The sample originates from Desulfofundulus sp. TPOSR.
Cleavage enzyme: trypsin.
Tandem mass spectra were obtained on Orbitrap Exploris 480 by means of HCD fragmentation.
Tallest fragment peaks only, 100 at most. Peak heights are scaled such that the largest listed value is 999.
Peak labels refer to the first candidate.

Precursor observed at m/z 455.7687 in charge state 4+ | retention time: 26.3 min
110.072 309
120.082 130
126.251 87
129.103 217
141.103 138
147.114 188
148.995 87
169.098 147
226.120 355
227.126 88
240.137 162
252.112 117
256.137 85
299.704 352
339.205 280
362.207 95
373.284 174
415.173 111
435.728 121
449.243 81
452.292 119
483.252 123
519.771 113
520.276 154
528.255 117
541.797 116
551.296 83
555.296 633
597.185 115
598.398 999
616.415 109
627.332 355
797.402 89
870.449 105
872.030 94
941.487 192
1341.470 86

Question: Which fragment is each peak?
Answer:
imm. H	110.072
y1-H2O	129.103
PA-CO internal	141.103
y1	147.114
PA internal	169.098
PQ internal	226.120
PAA internal	240.137
b2	252.112
y5++	299.704
LPQ internal	339.205
y3	373.284
b3	415.173
b7++	435.728
LPQI internal	452.292
b13+++	483.252
b9++	519.771
b4	528.255
b10++	555.296
y5	598.398
b5	627.332
b7	870.449

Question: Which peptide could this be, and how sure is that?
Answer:
* HNYLVKDPAALPQIIK (0.99)

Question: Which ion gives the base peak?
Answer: The peak at m/z 598.398 belongs to y5, i.e. the last 5 residues (PQIIK), charge 1+.

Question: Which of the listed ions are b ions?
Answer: b2, b3, b4, b5, b7, b9, b10 and b13.